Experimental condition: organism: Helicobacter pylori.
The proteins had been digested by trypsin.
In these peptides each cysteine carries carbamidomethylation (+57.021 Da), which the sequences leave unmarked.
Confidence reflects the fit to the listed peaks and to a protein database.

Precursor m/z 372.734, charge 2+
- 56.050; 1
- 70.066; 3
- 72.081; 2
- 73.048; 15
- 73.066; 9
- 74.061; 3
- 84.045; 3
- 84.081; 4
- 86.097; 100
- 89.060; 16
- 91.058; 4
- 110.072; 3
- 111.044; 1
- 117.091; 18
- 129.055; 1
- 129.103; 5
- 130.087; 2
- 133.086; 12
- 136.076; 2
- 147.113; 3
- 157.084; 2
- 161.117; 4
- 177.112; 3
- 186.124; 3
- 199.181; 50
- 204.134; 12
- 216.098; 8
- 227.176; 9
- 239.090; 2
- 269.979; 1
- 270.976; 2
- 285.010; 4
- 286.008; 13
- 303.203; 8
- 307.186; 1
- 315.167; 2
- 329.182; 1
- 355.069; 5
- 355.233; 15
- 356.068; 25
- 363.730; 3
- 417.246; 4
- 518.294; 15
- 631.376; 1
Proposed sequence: LLTNVGK, probability 99%
Modified residues: none
Elemental formula: C33H61N9O10
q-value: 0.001
Precursor neutral mass: 743.453 Da
Order taken from the database: none
Annotated peaks: 72.081 [immonium V], 74.061 [immonium T], 84.081 [immonium K-NH3], 86.097 [immonium L/I], 129.103 [y1-H2O], 130.087 [y1-NH3], 147.113 [y1], 186.124 [y2-H2O], 199.181 [a2], 204.134 [y2], 216.098 [int TN], 227.176 [b2], 303.203 [y3], 307.186 [y6-H2O(2+)], 315.167 [int TNV], 329.182 [int LTN], 363.730 [parent-H2O(2+)], 417.246 [y4], 518.294 [y5], 631.376 [y6]